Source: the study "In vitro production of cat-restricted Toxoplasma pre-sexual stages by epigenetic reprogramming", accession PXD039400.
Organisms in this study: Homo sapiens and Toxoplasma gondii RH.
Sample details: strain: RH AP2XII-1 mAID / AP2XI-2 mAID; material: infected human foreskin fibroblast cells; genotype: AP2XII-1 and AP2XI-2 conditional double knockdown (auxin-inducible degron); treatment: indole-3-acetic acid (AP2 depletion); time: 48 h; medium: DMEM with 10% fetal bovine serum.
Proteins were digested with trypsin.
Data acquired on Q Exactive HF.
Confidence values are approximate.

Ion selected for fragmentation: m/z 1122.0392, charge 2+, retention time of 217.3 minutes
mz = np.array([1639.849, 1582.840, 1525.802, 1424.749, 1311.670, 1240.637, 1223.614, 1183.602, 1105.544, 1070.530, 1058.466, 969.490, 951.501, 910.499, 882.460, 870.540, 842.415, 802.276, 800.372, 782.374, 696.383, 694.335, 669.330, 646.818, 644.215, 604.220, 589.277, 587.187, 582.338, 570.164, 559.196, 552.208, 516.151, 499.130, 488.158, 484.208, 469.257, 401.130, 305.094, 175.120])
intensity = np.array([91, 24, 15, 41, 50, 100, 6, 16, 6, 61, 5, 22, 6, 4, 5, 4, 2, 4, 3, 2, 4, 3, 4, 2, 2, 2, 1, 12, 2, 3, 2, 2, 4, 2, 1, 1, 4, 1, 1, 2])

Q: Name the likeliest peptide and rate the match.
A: C(cam)GSNNAGGTLAGITSGENIFFR [strong]

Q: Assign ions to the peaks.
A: 1240.637 y11, 1639.849 y16, 1070.530 y9, 1311.670 y12, 1424.749 y13, 1582.840 y15, 969.490 y8, 1183.602 y10, 1525.802 y14, 587.187 b6-NH3, 1223.614 y11-NH3, 882.460 y7, 696.383 y5, 802.276 b9-NH3, 516.151 b5-NH3, 469.257 y3, 644.215 b7-NH3, 604.220 b6, 175.120 y1, 582.338 y4, 305.094 b3, 401.130 b4-H2O